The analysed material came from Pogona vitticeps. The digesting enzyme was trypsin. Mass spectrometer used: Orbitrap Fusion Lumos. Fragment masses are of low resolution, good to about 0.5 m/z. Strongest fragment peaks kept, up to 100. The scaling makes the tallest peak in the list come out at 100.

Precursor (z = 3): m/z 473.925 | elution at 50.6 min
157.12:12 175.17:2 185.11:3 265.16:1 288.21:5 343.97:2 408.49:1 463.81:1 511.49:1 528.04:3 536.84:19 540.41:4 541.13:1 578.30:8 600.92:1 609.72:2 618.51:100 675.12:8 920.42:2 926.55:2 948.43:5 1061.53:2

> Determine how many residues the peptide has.
Peptide length = 11 residues.

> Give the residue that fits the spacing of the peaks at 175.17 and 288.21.
The observed gap, 113.04, agrees with the residue mass of leucine or isoleucine (L/I), 113.08.

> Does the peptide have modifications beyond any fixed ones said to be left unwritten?
No, nothing to report.

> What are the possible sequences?
ALYEQEIRELR
Conf.: 99%
Next best: none close

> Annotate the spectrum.
| m/z | ion |
|---|---|
| 175.17 | y1 |
| 288.21 | y2 |
| 343.97 | y5^2 |
| 536.84 | y8^2 |
| 618.51 | y9^2 |
| 675.12 | y10^2 |
| 185.11 | b2 |
| 926.55 | y7-NH3 |
| 528.04 | y8-H2O^2 |
| 157.12 | a2 or y1-H2O |

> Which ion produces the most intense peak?
mz=618.51; ion=y9^2; description=the last 9 residues (YEQEIRELR), charge 2+